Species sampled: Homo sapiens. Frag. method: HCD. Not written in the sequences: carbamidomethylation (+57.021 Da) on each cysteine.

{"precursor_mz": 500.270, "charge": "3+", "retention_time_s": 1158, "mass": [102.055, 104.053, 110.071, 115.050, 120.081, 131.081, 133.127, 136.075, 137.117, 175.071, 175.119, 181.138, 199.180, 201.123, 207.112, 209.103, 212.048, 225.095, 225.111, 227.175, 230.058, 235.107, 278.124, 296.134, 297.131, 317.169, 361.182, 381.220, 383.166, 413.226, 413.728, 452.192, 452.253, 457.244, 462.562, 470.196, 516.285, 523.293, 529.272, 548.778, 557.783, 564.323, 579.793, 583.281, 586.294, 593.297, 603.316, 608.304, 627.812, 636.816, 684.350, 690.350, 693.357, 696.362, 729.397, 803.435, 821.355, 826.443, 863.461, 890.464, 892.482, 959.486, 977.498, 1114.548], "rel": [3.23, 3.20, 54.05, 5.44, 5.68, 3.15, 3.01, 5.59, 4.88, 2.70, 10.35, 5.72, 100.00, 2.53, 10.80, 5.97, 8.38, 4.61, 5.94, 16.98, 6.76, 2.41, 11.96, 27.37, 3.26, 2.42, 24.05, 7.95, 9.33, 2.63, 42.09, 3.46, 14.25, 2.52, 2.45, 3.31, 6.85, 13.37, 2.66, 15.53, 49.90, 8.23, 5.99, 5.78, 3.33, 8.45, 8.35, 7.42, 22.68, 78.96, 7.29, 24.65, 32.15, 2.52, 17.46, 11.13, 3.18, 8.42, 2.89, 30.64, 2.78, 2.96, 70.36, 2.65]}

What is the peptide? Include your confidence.
LISAHSSLSKGERN, 99%

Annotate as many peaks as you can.
| m/z | ion |
|---|---|
| 102.055 | immonium E |
| 110.071 | immonium H |
| 115.050 | y(1)-H2O |
| 175.071 | internal SS |
| 199.180 | a(2) |
| 201.123 | internal IS |
| 209.103 | internal AH |
| 227.175 | b(2) |
| 278.124 | internal SAH-H2O |
| 296.134 | internal SAH |
| 383.166 | internal SAHS |
| 548.778 | y(10)-H2O 2+ |
| 557.783 | y(10) 2+ |
| 586.294 | y(5)-NH3 |
| 593.297 | y(11) 2+ |
| 603.316 | y(5) |
| 627.812 | y(12)-H2O 2+ |
| 636.816 | y(12) 2+ |
| 684.350 | y(13)-H2O 2+ |
| 690.350 | y(6) |
| 693.357 | y(13) 2+ |
| 696.362 | b(7) |
| 803.435 | y(7) |
| 890.464 | y(8) |
| 959.486 | y(9)-H2O |
| 977.498 | y(9) |
| 1114.548 | y(10) |

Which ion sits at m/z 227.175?
The ion at m/z 227.175 is b(2), corresponding to the first 2 residues (LI), charge 1+.

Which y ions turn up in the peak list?
y5, y6, y7, y8, y9, y10, y11, y12 and y13.

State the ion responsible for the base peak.
Peak m/z 199.180 -> a(2): the first 2 residues (LI), charge 1+, minus CO.

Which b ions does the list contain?
b2 and b7.